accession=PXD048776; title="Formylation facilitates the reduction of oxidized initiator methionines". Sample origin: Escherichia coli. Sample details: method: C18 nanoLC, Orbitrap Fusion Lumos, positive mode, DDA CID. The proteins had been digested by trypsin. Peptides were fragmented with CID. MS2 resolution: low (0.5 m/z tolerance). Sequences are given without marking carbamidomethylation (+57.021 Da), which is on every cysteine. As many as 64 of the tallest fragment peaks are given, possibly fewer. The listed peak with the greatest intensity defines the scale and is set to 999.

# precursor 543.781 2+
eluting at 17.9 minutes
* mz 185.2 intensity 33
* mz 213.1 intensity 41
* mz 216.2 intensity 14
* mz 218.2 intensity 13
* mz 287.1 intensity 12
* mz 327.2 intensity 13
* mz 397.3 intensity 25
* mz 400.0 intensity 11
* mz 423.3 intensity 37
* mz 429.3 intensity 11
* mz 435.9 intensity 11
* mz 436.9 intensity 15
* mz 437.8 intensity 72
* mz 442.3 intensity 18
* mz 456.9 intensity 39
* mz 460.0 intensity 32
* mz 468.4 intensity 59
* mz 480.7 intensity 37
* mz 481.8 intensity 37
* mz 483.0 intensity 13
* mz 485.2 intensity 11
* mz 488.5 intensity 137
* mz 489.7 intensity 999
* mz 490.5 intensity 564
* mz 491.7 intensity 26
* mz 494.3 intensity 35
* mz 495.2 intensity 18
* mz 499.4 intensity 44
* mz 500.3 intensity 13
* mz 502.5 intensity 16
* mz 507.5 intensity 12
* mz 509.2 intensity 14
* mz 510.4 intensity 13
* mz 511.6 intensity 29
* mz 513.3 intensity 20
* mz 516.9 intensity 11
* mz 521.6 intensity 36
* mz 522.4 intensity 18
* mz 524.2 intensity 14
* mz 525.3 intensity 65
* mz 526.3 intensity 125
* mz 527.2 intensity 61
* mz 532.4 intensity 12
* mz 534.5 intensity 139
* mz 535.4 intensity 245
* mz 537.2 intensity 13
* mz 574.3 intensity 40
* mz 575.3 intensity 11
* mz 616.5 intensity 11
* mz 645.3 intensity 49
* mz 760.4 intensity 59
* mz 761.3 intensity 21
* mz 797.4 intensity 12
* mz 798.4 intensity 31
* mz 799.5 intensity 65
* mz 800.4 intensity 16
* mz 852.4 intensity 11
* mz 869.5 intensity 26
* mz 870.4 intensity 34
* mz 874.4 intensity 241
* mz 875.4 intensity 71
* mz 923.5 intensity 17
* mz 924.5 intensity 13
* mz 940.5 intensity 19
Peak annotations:
a2 185.2
b2 213.1
y8++ 437.8
y9++ 494.3
b5 513.3
parent-H2O++ 534.5
y5 574.3
y5 isotope 575.3
y6 645.3
y7 760.4
y7 isotope 761.3
b8 869.5
y8 874.4
y8 isotope 875.4
Leading candidate: VLNDANNQAK
Posterior probability: 0.99
PTMs: none
Molecular formula: C44H75N15O17
Share of listed intensity explained: 22%
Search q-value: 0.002
Protein match: D-galactose/methyl-galactoside binding periplasmic protein MglB (mglB, P0AEE5)
Residues: 277-286
Taxon: Escherichia coli
Precursor neutral mass: 1085.547 Da